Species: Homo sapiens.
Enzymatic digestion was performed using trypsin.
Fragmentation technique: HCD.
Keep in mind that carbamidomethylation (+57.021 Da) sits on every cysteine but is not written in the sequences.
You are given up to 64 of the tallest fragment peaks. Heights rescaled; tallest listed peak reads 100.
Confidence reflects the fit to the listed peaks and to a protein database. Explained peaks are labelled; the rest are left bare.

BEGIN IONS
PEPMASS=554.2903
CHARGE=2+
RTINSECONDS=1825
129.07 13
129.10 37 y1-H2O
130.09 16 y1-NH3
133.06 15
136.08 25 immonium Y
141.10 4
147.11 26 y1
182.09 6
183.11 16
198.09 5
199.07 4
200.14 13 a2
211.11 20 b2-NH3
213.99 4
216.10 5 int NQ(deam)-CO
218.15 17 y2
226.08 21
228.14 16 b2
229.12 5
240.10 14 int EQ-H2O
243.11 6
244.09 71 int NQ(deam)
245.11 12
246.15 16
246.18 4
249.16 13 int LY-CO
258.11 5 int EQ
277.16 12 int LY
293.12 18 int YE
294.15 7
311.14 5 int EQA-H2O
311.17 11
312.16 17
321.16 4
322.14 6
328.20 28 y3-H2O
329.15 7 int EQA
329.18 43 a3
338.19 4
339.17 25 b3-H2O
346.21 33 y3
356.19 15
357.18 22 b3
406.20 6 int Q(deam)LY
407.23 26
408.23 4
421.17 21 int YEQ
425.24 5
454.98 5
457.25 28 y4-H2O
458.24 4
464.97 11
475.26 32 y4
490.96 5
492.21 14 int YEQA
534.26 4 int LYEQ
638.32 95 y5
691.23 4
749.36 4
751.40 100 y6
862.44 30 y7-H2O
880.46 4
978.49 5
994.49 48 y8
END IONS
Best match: INQ(deam)LYEQAK
Assignment confidence: 0.85
Also possible: IN(deam)QLYEQAK, probability 0.15
PTMs: deamidation on Q3; Chemical formula: C49H78N12O17; Theoretical neutral mass: 1106.5608 Da; Precursor mass error: +4.7 ppm; Matched intensity: 76%; Species: Homo sapiens